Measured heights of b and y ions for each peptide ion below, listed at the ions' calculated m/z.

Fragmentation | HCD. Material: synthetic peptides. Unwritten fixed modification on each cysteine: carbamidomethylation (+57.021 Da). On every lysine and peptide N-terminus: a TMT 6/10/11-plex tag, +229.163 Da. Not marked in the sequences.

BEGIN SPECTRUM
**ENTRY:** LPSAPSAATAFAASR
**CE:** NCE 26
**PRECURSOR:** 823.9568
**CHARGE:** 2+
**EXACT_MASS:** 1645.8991
m/z	RA [%]	assignment
175.119	7	y(1)+
333.188	1	y(3)+
343.254	100	b(1)+
404.225	2	y(4)+
440.307	2	b(2)+
525.272	3	y(11)++
527.339	4	b(3)+
560.791	2	y(12)++
598.376	17	b(4)+
652.833	13	y(14)++
723.378	2	y(7)+
782.461	1	b(6)+
794.416	3	y(8)+
853.498	2	b(7)+
865.453	1	y(9)+
952.485	1	y(10)+
1049.537	19	y(11)+
1096.620	1	b(10)+
1120.575	2	y(12)+
1207.607	2	y(13)+
1304.659	54	y(14)+
END SPECTRUM

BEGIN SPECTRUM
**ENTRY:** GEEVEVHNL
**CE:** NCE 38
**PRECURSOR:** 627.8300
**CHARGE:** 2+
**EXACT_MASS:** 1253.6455
m/z	RA [%]	assignment
246.145	6	y(2)+
287.192	1	b(1)+
383.204	16	y(3)+
416.234	5	b(2)+
482.272	2	y(4)+
505.261	15	b(7)++
545.277	23	b(3)+
562.283	8	b(8)++
644.345	23	b(4)+
773.388	100	b(5)+
872.456	59	b(6)+
1009.515	1	b(7)+
END SPECTRUM

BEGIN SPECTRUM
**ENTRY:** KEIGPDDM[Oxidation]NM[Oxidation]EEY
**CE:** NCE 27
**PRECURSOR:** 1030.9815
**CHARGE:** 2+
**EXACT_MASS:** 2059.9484
m/z	RA [%]	assignment
182.081	2	y(1)+
549.832	36	b(6)++
587.202	4	y(4)+
587.428	17	b(1)+
607.345	59	b(7)++
680.863	7	b(8)++
701.245	4	y(5)+
716.471	22	b(2)+
737.884	19	b(9)++
811.402	30	b(10)++
829.555	40	b(3)+
848.280	9	y(6)+
875.923	55	b(11)++
886.576	18	b(4)+
940.445	100	b(12)++
963.307	6	y(7)+
1098.656	38	b(6)+
1175.387	4	y(9)+
1213.683	36	b(7)+
1232.408	11	y(10)+
1360.718	6	b(8)+
END SPECTRUM

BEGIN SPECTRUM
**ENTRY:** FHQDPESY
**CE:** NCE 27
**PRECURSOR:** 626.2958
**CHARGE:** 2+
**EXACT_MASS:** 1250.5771
m/z	RA [%]	assignment
182.081	5	y(1)+
269.113	17	y(2)+
377.239	3	b(1)+
379.195	40	b(4)++
427.722	12	b(5)++
492.243	94	b(6)++
495.209	53	y(4)+
514.298	17	b(2)+
535.759	73	b(7)++
610.235	7	y(5)+
642.356	21	b(3)+
738.294	2	y(6)+
757.383	100	b(4)+
983.478	10	b(6)+
END SPECTRUM